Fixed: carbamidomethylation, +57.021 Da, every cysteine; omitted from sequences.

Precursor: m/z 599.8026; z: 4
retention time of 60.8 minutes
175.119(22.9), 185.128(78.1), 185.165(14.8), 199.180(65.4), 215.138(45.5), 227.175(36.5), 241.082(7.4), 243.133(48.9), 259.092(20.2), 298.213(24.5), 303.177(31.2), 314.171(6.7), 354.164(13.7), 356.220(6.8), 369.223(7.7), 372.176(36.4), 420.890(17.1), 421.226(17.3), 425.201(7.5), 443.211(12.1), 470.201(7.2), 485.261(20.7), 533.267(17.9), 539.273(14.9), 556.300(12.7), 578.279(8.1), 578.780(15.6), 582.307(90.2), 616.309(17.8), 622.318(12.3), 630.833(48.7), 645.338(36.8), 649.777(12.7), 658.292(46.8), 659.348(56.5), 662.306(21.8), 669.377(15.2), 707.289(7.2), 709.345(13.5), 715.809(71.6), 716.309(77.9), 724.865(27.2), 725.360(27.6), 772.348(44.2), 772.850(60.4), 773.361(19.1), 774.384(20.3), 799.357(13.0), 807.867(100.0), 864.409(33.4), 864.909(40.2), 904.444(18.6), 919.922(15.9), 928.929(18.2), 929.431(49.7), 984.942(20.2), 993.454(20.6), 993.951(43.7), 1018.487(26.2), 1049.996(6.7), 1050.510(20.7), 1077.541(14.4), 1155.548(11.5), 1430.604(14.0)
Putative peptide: ALILEEIAIDCHNK(gg)ETEQR
Probability correct: 99%
Modifications: a diglycine remnant of ubiquitin on K14
Molecular formula: C100H166N30O36S
Calculated monoisotopic mass: 2395.1802 Da
Mass error: +0.5 ppm
Matched intensity: 56%
Bond coverage: 16 of 18
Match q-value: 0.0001
Protein match: Amyloid protein-binding protein 2 (Appbp2, Q9DAX9)
Protein positions: 383-401
Taxon: Mus musculus
Measured neutral mass: 2395.181 Da
Stretches of unproven order: A1-L2, T16-E17
Peak annotations:
* 175.119 = y1
* 185.128 = b2
* 298.213 = b3
* 303.177 = y2
* 314.171 = internal-EIA
* 354.164 = internal-LEE-H2O
* 372.176 = internal-LEE
* 443.211 = internal-EEIA
* 485.261 = internal-ILEE
* 533.267 = y4
* 578.279 = y8 2+
* 649.777 = y9-NH3 2+
* 658.292 = y9 2+
* 662.306 = y5
* 669.377 = b6
* 707.289 = y10-NH3 2+
* 715.809 = y10 2+
* 716.309 = y10 2+ 13C
* 772.348 = y11 2+
* 772.850 = y11 2+ 13C
* 799.357 = y12-NH3 2+
* 807.867 = y12 2+
* 864.409 = y13 2+
* 864.909 = y13 2+ 13C
* 904.444 = y6
* 919.922 = y14-H2O 2+
* 928.929 = y14 2+
* 984.942 = y15-NH3 2+
* 993.454 = y15 2+
* 993.951 = y15 2+ 13C
* 1018.487 = y7
* 1049.996 = y16 2+
* 1155.548 = y8
* 1430.604 = y10

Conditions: The sample under study is from Mus musculus. Sample details: material: macrophages; treatment: vehicle (PBS); extract: K-ε-GG ubiquitin remnant peptide enrichment. Peptides were generated by digestion with trypsin. Setup: Q Exactive, HCD.